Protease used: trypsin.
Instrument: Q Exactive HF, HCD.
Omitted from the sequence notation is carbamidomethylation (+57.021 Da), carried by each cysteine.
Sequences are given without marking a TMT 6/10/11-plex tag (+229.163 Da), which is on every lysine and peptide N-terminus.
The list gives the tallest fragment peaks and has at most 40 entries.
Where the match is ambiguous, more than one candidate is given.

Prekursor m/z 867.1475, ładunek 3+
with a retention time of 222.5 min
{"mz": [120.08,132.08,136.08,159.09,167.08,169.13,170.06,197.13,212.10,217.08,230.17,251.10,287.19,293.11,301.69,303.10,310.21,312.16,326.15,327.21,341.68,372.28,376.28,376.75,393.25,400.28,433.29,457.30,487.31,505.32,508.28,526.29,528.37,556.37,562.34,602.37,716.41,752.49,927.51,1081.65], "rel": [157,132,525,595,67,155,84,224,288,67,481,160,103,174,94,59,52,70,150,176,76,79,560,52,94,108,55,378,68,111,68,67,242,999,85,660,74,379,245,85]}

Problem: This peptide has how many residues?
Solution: 19 residues in total.

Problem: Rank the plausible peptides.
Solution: GIGVPVITDYEIWPNNPEK, almost certain, 99%

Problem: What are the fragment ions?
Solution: 556.37 (b4), 602.37 (y3), 159.09 (imm W), 376.28 (y1), 136.08 (imm Y), 230.17 (intact tag), 752.49 (b6), 457.30 (b3), 212.10 (PN internal), 927.51 (y6), 528.37 (a4), 197.13 (VP internal), 293.11 (YE internal), 169.13 (VP-CO internal), 326.15 (PNN internal), 505.32 (y2), 400.28 (b2), 287.19 (b1), 301.69 (y3++), 1081.65 (b9), 372.28 (a2), 716.41 (y4), 487.31 (y2-H2O), 526.29 (PVITD internal), 217.08 (TD internal), 310.21 (PVI internal)